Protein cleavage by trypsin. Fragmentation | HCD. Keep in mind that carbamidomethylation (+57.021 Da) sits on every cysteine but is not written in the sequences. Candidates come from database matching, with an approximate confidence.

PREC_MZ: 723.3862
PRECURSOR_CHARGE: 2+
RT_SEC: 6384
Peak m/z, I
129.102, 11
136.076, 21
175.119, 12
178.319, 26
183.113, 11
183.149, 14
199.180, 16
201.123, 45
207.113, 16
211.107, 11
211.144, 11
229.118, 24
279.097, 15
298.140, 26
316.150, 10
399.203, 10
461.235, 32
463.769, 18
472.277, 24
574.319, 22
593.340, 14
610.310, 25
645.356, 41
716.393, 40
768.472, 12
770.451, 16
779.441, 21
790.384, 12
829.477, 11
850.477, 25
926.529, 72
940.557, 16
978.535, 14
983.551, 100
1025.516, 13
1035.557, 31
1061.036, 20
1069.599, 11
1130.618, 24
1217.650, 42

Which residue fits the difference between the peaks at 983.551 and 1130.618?
Delta = 147.067; match: phenylalanine (F) (residue mass 147.068).

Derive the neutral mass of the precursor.
1444.758 Da, the result of (m/z minus 1.00728) times 2.

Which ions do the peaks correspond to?
y5 461.235 | y6 574.319 | y7 645.356 | y8 716.393 | y9 829.477 | y10 926.529 | y10 2+ 463.769 | y11 983.551 | y12 1130.618 | y13 1217.650 | b2 229.118 | b3 316.150 | y1-H2O 129.102 | b2-H2O 211.107 | b3-H2O 298.140 | a2 201.123 | internal-PL-CO 183.149 | internal-PL 211.144

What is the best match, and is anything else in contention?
{"EVSFGPLAAIGEGAK": 0.99}

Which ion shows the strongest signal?
At m/z 983.551: y11, corresponding to the last 11 residues (GPLAAIGEGAK), charge 1+.

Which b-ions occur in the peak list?
b2 and b3.

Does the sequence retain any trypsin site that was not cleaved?
No missed cleavages.

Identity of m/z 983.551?
Ion y11 is the peak at m/z 983.551: the last 11 residues (GPLAAIGEGAK), charge 1+.